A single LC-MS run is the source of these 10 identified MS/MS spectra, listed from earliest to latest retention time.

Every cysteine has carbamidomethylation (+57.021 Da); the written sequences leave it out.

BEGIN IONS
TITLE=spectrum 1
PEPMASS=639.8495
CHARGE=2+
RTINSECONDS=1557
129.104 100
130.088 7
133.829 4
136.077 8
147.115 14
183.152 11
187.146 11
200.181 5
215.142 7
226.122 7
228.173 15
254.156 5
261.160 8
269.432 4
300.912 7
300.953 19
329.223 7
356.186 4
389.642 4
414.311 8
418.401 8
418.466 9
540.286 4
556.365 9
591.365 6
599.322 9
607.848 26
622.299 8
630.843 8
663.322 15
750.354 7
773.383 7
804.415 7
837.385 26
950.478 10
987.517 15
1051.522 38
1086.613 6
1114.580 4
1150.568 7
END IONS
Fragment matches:
147.115: y1
261.160: y2
663.322: y6
750.354: y7
837.385: y8
950.478: y9
1051.522: y10
228.173: b2
329.223: b3
129.104: y1-H2O
130.088: y1-NH3
599.322: y6-CH4SO
773.383: y8-CH4SO
987.517: y10-CH4SO
1114.580: b11-H2O
200.181: a2
607.848: precursor-CH4SO^2
630.843: precursor-H2O^2
Possible identities: {"KVTISSPSM(+15.99)ANK": 0.99}
Bond coverage: 7 of 11 | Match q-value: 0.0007 | From protein: ABC transporter ATP-binding protein (RAK27_06520, A0AAW9K4L2)

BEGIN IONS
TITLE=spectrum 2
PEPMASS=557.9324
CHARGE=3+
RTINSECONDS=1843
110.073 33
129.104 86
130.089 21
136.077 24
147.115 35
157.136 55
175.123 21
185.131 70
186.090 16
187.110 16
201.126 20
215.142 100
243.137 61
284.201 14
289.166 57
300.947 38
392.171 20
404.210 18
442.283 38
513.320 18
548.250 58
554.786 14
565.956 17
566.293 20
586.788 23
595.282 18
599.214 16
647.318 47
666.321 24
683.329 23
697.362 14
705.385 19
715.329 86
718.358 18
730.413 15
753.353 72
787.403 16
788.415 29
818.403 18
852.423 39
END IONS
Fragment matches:
175.123: y1
289.166: y2
548.250: y5
647.318: y6
718.358: y7
586.788: y11^2
715.329: y13^2
243.137: b2
554.786: y11-CH4SO^2
683.329: y13-CH4SO^2
215.142: a2
284.201: int(IAV)
599.214: int(PCHGM(+15.99))
110.073: imm(H)
Possible identities: {"IEPCHGM(+15.99)IAVSGDNR": 0.90}
Bond coverage: 7 of 14 | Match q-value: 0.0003 | From protein: Cell division protein FtsA (ftsA, A0AAW9K7F0)

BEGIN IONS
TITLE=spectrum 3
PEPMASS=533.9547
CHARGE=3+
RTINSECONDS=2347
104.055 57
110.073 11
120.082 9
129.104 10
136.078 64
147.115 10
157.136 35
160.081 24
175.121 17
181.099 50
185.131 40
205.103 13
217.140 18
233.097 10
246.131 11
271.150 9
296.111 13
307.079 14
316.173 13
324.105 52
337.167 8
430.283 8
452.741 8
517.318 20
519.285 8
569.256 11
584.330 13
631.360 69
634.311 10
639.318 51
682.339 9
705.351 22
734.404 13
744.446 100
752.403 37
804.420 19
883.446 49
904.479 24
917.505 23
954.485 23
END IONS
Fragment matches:
147.115: y1
519.285: y5
634.311: y6
705.351: y7
804.420: y8
917.505: y9
584.330: y11^2
734.404: y14^2
233.097: b2
569.256: b5
682.339: b6
129.104: y1-H2O
205.103: a2
337.167: int(AQH)
104.055: imm(M)
110.073: imm(H)
Possible identities: {"MTAQHILVADEATAK selected as M+1": 0.90}
Bond coverage: 10 of 14
Probable co-eluting peptide: LAMISNYQK (2+, m/z 534.29): b2 185.131, b3 316.173, y5 639.318, y6 752.403, y7 883.446, y8 954.485

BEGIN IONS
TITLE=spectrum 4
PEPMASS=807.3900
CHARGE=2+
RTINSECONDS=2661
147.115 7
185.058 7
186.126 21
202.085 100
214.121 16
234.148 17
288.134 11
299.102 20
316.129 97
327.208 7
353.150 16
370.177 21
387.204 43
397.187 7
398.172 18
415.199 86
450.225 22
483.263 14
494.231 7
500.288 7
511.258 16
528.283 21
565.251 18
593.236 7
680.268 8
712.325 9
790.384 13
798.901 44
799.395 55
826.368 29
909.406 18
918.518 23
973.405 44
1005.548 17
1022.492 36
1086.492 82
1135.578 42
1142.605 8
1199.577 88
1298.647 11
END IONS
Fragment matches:
147.115: y1
234.148: y2
450.225: y4
565.251: y5
712.325: y6
826.368: y7
973.405: y8
1086.492: y9
1199.577: y10
1298.647: y11
202.085: b2
316.129: b3
415.199: b4
528.283: b5
909.406: y8-CH4SO
1022.492: y9-CH4SO
1135.578: y10-CH4SO
185.058: b2-NH3
299.102: b3-NH3
397.187: b4-H2O
398.172: b4-NH3
511.258: b5-NH3
288.134: a3
387.204: a4
500.288: a5
186.126: int(NV-CO)
214.121: int(NV)
327.208: int(NVI)
Possible identities: {"SNNVIIM(+15.99)NFDSESK": 0.99}
Bond coverage: 11 of 13 | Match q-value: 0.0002 | From protein: DUF1269 domain-containing protein (RAK27_15400, A0AAW9K2E5)

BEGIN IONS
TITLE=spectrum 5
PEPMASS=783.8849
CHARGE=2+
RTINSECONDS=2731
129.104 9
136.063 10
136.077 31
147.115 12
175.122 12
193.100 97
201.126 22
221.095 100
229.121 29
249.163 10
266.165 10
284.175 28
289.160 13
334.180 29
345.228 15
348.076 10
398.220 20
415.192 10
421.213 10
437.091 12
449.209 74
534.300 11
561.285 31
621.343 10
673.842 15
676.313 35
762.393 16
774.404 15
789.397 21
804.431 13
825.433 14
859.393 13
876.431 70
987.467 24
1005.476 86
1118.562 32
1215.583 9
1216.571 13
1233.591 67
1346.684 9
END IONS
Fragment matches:
147.115: y1
284.175: y2
398.220: y3
561.285: y4
676.313: y5
789.397: y6
876.431: y7
1005.476: y8
1118.562: y9
1233.591: y10
1346.684: y11
673.842: y11^2
221.095: b2
334.180: b3
449.209: b4
129.104: y1-H2O
266.165: y2-H2O
987.467: y8-H2O
1215.583: y10-H2O
1216.571: y10-NH3
193.100: a2
421.213: a4
201.126: int(SI)
229.121: int(ID)
136.077: imm(Y)
Possible identities: {"GYIDIESIDYNHK": 0.99}
Bond coverage: 11 of 12 | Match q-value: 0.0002 | From protein: Quaternary amine transport ATP-binding protein (RAK27_17090, A0AAW9JUZ1)

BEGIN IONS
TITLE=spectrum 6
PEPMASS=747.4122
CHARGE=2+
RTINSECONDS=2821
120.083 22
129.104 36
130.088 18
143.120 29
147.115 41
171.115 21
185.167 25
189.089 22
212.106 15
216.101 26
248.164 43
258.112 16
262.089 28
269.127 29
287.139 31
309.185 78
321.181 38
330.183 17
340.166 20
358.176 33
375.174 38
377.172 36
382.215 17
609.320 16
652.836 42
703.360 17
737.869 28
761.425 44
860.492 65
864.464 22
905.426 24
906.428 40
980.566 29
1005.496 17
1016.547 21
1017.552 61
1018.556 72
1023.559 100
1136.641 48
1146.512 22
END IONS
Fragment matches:
147.115: y1
321.181: y3
761.425: y7
860.492: y8
1023.559: y9
1136.641: y10
287.139: b4
358.176: b5
129.104: y1-H2O
130.088: y1-NH3
212.106: b3-H2O
269.127: b4-H2O
340.166: b5-H2O
330.183: a5
216.101: int(SAG)
Possible identities: {"ASAGALYVNNLVSSK": 0.99}
Bond coverage: 7 of 14 | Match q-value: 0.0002 | From protein: DUF4097 family beta strand repeat-containing protein (RAK27_15330, A0AAW9K934)

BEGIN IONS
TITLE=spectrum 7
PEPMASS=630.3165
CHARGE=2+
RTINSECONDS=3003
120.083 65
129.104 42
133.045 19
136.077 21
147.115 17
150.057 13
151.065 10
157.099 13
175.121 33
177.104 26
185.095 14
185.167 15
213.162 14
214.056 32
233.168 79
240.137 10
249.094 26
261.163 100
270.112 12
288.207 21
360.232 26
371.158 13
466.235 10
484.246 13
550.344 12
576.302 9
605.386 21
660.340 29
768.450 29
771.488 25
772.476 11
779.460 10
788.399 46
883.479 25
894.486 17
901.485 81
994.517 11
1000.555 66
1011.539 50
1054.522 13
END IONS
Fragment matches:
175.121: y1
288.207: y2
605.386: y5
768.450: y6
883.479: y7
1011.539: y8
249.094: b2
994.517: y8-NH3
185.095: b2-CH4SO
120.083: imm(F)
136.077: imm(Y)
Possible identities: {"TM(+15.99)QDYGFILR": 0.99}
Bond coverage: 6 of 9 | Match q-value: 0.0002 | From protein: M15 family metallopeptidase (RAK27_00980, A0AAW9JXZ7)
Probable co-eluting peptide: FLVLQNEEIR (2+, m/z 630.86): b2 261.163, b3 360.232, y5 660.340, y6 788.399, y7 901.485, y8 1000.555

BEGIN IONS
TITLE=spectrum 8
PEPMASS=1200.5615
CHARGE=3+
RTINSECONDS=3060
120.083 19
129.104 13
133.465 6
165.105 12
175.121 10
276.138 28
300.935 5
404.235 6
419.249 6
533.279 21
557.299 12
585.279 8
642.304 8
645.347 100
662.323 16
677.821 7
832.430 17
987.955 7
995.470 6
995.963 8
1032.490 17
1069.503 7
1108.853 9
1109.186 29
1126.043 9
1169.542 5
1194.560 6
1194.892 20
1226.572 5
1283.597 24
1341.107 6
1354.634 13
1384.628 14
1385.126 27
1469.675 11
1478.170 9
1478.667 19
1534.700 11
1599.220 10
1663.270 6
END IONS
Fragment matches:
175.121: y1
419.249: y3
645.347: y5
1032.490: y9
1169.542: y10
585.279: y10^2
1226.572: y11
1283.597: y12
642.304: y12^2
1354.634: y13
677.821: y13^2
995.470: y18^2
1341.107: y24^2
1384.628: y25^2
1469.675: y27^2
1108.853: y30^3
276.138: b2
404.235: b3
533.279: b4
662.323: b5
832.430: b7
1478.170: b27^2
1194.560: precursor-H2O^3
1194.892: precursor-NH3^3
120.083: imm(F)
995.963: y18^2+i
1109.186: y30^3+i
1385.126: y25^2+i
1478.667: b27^2+i
Possible identities: {"FQKEEGISDSNDLFYEETLAGGHGTNDPEMLR": 0.90}
Bond coverage: 15 of 31 | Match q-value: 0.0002 | From protein: Flavocytochrome c (RAK27_07835, A0AAW9K2B2)

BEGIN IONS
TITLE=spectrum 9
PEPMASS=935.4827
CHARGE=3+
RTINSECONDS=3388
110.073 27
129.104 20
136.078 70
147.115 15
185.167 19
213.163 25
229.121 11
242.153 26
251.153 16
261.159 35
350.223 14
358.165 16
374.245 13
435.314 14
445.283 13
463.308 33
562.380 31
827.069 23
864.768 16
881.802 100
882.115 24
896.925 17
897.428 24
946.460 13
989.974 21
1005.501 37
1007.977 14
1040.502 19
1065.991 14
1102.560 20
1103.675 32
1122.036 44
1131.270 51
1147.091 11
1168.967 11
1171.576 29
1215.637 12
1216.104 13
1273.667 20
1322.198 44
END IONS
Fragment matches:
147.115: y1
261.159: y2
374.245: y3
445.283: y4
1007.977: y18^2
1122.036: y20^2
827.069: y22^3
864.768: y23^3
213.163: b2
463.308: b4
562.380: b5
1216.104: b22^2
129.104: y1-H2O
1171.576: b21-H2O^2
185.167: a2
435.314: a4
350.223: int(LHV)
110.073: imm(H)
136.078: imm(Y)
Possible identities: {"VILHVIDMSGSEGRDPFDDYLAINK": 0.90}
Bond coverage: 9 of 24 | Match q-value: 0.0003 | From protein: GTPase Obg (obgE, A0AAW9JWZ7)

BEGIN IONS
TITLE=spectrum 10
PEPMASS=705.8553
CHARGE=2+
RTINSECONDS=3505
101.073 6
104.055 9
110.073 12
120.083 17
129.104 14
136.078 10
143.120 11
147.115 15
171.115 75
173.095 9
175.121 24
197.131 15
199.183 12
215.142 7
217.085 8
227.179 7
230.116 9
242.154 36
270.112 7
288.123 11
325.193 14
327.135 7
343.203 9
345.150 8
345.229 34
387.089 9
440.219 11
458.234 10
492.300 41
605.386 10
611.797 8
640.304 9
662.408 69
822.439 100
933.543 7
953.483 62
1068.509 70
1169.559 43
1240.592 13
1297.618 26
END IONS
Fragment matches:
175.121: y1
345.229: y3
492.300: y4
605.386: y5
662.408: y6
822.439: y7
953.483: y8
1068.509: y9
1169.559: y10
1240.592: y11
1297.618: y12
171.115: b2
242.154: b3
343.203: b4
458.234: b5
611.797: y11-H2O^2
640.304: y12-H2O^2
325.193: b4-H2O
440.219: b5-H2O
143.120: a2
173.095: int(AT)
217.085: int(TD)
230.116: int(GAT)
270.112: int(ATD-H2O)
288.123: int(ATD)
104.055: imm(M)
120.083: imm(F)
Possible identities: {"LGATDMCGLFGLR": 0.99}
Bond coverage: 11 of 12 | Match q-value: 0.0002 | From protein: HpcH/HpaI aldolase/citrate lyase family protein (RAK27_13175, A0AAW9JWD8)

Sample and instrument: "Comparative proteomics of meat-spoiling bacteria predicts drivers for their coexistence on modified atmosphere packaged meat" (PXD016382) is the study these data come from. The sample: material: bacterial cells; medium: meat simulation medium; time: exponential growth phase. Cleavage enzyme: trypsin. Instrument and fragmentation method: Q Exactive HF-X, HCD.